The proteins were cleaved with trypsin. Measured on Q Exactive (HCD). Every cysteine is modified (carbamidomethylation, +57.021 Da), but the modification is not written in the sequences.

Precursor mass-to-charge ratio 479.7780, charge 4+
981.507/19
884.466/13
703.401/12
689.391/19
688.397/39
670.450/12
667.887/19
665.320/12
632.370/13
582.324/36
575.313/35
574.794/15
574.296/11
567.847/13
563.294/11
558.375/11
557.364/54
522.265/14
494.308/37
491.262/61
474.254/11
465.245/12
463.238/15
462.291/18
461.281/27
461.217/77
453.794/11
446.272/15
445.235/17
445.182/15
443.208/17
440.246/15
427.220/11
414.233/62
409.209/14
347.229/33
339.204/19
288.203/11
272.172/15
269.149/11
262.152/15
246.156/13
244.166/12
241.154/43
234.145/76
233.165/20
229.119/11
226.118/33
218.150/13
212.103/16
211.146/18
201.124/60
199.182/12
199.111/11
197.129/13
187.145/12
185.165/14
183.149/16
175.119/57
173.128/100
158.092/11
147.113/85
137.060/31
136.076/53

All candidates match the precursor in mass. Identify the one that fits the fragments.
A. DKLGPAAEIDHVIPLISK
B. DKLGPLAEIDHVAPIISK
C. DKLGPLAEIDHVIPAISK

(A)
Series b and y, matched ions: 13 for A, 6 for B and 5 for C.

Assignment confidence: confident, 99%
Ions assigned:
m/z 147.113: y1
m/z 199.111: b4-17^2+
m/z 226.118: b2-18
m/z 234.145: y2
m/z 339.204: b3-18
m/z 347.229: y3
m/z 414.233: b4
m/z 453.794: y8^2+
m/z 465.245: internal-IDHV
m/z 557.364: y5
m/z 567.847: y10^2+
m/z 574.296: b11^2+
m/z 574.794: b11^2+ iso1
m/z 582.324: b6
m/z 632.370: y11^2+
m/z 667.887: y12^2+
m/z 670.450: y6
m/z 703.401: y13^2+